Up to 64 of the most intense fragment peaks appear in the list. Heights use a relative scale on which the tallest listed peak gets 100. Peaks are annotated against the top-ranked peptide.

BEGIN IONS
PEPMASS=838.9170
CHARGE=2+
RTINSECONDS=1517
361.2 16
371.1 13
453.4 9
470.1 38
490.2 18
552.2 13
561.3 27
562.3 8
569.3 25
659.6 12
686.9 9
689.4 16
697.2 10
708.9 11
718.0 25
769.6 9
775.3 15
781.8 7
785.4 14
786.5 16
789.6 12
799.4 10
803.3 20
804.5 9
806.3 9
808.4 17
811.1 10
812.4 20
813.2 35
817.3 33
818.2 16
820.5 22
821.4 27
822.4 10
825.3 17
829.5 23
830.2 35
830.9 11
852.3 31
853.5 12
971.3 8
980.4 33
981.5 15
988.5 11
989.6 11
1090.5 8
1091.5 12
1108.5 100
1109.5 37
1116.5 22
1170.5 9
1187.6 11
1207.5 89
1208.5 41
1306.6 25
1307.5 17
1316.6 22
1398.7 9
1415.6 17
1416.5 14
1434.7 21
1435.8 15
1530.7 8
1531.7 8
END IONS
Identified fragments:
- y3, 361.2
- y4, 490.2
- y5, 561.3
- y6, 689.4
- y7, 852.3
- y8, 980.4
- y9, 1108.5
- y10, 1207.5
- y11, 1306.6
- y12, 1434.7
- y12^2, 718.0
- y13^2, 781.8
- b3, 371.1
- b4, 470.1
- b5, 569.3
- b6, 697.2
- b7, 825.3
- b8, 988.5
- b9, 1116.5
- b10, 1187.6
- b11, 1316.6
- b12, 1415.6
- b13, 1530.7
- y9-18, 1090.5
- b5-17, 552.2
- b7-17, 808.4
- b10-17, 1170.5
- precursor-18^2, 830.2
- y5 iso1, 562.3
- y7 iso1, 853.5
- y8 iso1, 981.5
- y9 iso1, 1109.5
- y10 iso1, 1208.5
- y11 iso1, 1307.5
- b12 iso1, 1416.5
- y12 iso1, 1435.8
- b13 iso1, 1531.7
Putative peptide: NQQVVQQYQAEVDK
Confidence in the match: 99%
Matched intensity: 68% | Order not shown by the fragments: none

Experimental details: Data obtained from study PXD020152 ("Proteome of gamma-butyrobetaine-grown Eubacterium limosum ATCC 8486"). The sample is from Eubacterium limosum. Sample details: strain: ATCC 8486; genome: CP019962.1; material: cells; treatment: gamma-butyrobetaine as growth substrate; dose: 50 mM; medium: defined anaerobic low salt medium. Digestion enzyme: trypsin. Data were collected on Orbitrap Fusion. Fragment m/z values are accurate only to about 0.5.